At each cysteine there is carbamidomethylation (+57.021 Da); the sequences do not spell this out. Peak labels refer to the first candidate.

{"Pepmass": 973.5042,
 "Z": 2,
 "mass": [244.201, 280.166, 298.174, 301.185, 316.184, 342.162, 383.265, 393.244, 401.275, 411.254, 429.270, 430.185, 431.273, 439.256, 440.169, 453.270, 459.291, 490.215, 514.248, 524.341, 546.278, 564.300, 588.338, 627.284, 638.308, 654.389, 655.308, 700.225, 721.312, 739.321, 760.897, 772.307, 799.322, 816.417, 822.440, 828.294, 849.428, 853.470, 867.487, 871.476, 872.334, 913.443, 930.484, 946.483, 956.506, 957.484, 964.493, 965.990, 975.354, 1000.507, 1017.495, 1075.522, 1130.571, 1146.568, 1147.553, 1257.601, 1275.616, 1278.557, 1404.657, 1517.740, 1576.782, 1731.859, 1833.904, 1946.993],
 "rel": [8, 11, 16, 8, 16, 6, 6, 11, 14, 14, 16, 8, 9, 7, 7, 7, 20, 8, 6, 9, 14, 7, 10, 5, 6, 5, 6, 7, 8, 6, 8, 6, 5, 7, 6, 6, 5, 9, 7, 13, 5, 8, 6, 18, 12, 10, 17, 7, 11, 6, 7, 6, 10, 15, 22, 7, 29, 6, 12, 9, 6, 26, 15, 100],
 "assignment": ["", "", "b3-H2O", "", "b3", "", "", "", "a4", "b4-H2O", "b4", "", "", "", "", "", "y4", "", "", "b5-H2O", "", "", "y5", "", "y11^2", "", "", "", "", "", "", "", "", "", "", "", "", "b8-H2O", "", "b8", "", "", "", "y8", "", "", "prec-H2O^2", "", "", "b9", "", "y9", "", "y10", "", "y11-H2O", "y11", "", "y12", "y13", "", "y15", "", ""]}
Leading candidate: LTTIIEEAEETQESKPK
How sure: 99%
Other candidates: none found
Modifications: none; Formula: C83H140N20O33; Error: +2.4 ppm; Backbone bonds with an ion: 10 of 16; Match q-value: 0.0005; Protein: Epiplakin (Eppk1, Q8R0W0); Protein's organism: Mus musculus

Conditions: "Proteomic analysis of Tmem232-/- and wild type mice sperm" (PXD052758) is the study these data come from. The analysed material came from Mus musculus. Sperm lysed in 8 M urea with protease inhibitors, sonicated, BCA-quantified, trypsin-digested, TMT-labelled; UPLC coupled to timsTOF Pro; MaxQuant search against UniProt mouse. Sample conditions: material: sperm from caudal epididymis; time: 8 weeks old; multiplexed genotypes: Tmem232 knockout and wild type. The protein sample was treated with trypsin for digestion. Run on timsTOF Pro. The software merged each recognised isotope cluster into one peak at charge 1.